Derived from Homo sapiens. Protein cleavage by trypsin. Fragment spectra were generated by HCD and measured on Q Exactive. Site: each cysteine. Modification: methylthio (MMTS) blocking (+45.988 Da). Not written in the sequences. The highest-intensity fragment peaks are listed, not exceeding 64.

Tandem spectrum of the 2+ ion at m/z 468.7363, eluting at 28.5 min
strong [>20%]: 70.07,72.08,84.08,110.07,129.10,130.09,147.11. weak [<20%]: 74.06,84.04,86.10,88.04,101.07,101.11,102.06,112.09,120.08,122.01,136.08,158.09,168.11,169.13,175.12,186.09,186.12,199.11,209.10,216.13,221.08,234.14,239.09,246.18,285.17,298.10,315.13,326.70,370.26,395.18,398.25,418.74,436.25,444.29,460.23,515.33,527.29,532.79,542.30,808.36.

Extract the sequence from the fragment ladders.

With m/z 468.7363 and charge 2+, the precursor has a neutral mass of 935.458 Da.

The y series goes from the C-terminus, and its starting value is water plus a proton (19.018):
y1 147.11: +128.09 = K
y2 246.18: +99.07 = V
y3 395.18: +149.00 = C(+45.99)
y? 808.36: +413.18 = a gap that this step does not resolve
Subtracting the last y ion from MH+: 128.11 = K

b ladder (N-terminus first), start = proton (1.007):
b2 186.12: +185.11 = tentatively G + K, order unknown
b? 542.30: +356.18 = a gap that this step does not resolve
Remaining mass between the last b ion and MH+ - H2O: 376.15 = a gap that this step does not resolve

Across the two ladders, b 186.12 to the complement of y 808.36: 57.01 = G

From these steps alone: KG<356.18>CVK.

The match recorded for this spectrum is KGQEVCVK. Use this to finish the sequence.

356.18 Da is QEV, whose residues add up to 356.170.
The whole peptide comes to 935.457 Da, against 935.458 measured.

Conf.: 0.99
Assigned peaks: y1 147.11, y2 246.18, y3 395.18, y7 808.36, b2 186.12, b5 542.30, y1-H2O 129.10, y1-NH3 130.09, b2-H2O 168.11, a1 101.11, int GQE 315.13, imm V 72.08, imm E-H2O 84.04, imm K-NH3 84.08, imm Q 101.07, imm E 102.06